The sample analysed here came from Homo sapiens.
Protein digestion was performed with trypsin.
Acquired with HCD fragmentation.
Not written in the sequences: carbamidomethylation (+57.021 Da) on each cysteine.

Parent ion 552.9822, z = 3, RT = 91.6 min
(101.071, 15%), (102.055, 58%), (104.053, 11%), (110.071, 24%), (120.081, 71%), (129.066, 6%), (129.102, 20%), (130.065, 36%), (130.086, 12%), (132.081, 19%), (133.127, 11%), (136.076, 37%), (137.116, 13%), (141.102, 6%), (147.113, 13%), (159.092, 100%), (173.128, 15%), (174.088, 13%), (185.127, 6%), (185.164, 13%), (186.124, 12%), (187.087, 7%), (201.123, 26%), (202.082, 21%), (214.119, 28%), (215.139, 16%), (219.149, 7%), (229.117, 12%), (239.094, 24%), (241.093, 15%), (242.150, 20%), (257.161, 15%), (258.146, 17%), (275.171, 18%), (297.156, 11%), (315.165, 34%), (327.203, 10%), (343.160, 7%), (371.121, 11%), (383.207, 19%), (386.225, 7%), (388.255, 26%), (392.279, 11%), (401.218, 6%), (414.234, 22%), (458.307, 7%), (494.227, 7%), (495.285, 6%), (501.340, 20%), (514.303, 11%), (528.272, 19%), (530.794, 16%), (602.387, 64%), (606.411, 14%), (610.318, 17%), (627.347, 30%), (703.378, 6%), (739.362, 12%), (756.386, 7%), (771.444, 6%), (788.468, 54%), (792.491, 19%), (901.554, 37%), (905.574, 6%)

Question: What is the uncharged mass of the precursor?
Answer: Multiplying (m/z − 1.00728) by 3 gives a neutral mass of 1655.925 Da.

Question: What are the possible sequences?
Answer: NSLVNVELWTIIQK [99%]

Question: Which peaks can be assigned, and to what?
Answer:
mz,ion
101.071,imm. Q
102.055,imm. E
129.102,y1-H2O+
130.086,y1-NH3+
147.113,y1+
159.092,imm. W
173.128,internal SL-CO
174.088,a2+
186.124,internal VN-CO
201.123,internal SL
202.082,b2+
214.119,internal VN
215.139,internal TI
229.117,internal VE
242.150,internal IQ
257.161,y2-H2O+
258.146,y2-NH3+
275.171,y2+
297.156,b3-H2O+
315.165,b3+
327.203,internal LVN
343.160,internal NVE
383.207,internal LWT-H2O
386.225,y6-NH3++
388.255,y3+
401.218,internal LWT
414.234,b4+
501.340,y4+
514.303,internal LWTI
528.272,b5+
602.387,y5+
610.318,b6-NH3+
627.347,b6+
739.362,b7-NH3+
756.386,b7+
771.444,y6-NH3+
788.468,y6+
901.554,y7+

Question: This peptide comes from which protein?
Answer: E3 ubiquitin-protein ligase RNF168 (RNF168, Q8IYW5), residues 69 to 82.

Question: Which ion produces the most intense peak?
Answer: Ion: imm. W. m/z: 159.092. Corresponds to the immonium ion of tryptophan.

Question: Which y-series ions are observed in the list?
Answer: y1, y2, y3, y4, y5, y6 and y7.

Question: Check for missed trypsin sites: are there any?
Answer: Zero.